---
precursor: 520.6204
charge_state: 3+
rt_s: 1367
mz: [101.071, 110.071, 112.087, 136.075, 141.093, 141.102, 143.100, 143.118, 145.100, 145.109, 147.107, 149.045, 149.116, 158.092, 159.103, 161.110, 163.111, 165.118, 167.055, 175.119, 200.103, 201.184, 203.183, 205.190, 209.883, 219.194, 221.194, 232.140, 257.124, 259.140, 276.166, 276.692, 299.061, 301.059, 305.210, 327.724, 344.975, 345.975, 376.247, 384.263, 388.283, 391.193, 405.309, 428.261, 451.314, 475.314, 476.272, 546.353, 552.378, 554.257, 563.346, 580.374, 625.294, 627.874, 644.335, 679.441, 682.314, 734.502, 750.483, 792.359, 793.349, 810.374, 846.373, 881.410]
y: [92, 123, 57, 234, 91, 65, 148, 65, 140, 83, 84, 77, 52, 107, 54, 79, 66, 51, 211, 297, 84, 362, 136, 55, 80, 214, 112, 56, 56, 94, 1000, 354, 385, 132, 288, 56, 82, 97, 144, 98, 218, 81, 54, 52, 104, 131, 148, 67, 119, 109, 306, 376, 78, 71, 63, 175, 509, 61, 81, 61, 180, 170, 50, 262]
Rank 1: K[+304.2054]FVAQGAYDTR (0.95)
Chemical formula: C63[13C]7H110N19[15N]O20
Calculated monoisotopic mass: 1558.8410 Da
Precursor error: -1.1 ppm
Matched intensity: 51%
Backbone bonds with an ion: 9 of 10
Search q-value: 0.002
Observed mass: 1558.839 Da
Order taken from the database: K1-F2
Fragment matches:
- 175.119: y1+
- 276.166: y2+
- 391.193: y3+
- 554.257: y4+
- 625.294: y5+
- 682.314: y6+
- 810.374: y7+
- 881.410: y8+
- 580.374: b2+
- 679.441: b3+
- 750.483: b4+
- 158.092: y1-NH3+
- 259.140: y2-NH3+
- 792.359: y7-H2O+
- 793.349: y7-NH3+
- 563.346: b2-NH3+
- 405.309: a1+
- 552.378: a2+
- 200.103: int(AQ)
- 257.124: int(AQG)
- 101.071: imm Q
- 112.087: imm R-NH3
- 136.075: imm Y
- 305.210: whole tag

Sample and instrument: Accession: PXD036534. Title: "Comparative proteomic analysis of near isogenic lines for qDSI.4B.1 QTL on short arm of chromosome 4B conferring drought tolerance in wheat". The sample was obtained from Triticum aestivum. Sample details: strain: near-isogenic line pair qDSI.4B.1-8; material: flag leaf; time: 7 days after anthesis; fraction: 8. Digestion was done with trypsin. Data acquired on Q Exactive HF.